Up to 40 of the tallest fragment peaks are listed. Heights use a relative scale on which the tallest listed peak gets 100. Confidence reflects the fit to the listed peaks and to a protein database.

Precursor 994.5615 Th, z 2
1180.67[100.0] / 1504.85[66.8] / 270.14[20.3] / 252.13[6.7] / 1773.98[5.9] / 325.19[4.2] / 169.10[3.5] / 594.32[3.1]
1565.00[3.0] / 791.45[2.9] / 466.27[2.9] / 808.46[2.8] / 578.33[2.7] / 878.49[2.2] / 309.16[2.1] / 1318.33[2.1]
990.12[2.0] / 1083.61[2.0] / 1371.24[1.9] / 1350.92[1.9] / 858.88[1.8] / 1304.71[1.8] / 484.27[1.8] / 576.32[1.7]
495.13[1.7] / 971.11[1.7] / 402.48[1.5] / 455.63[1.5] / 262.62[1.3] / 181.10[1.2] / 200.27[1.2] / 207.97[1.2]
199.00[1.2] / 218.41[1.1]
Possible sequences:
1) LPPKPQFFQRKTMELK (low)
Observed mass: 1987.108 Da
What each peak is:
  1180.67 y9
  791.45 b7-NH3
  808.46 b7
  1083.61 b9

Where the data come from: The sample analysed here came from Mus musculus. Sample details: material: RNA pull-down eluate from differentiated neuronal cell lysate; extract: desthiobiotinylated RNA affinity purification. The peptides result from digestion with trypsin. The instrument in this experiment was Q Exactive HF. Fragment peaks have been charge-reduced to 1+ wherever their charge could be determined.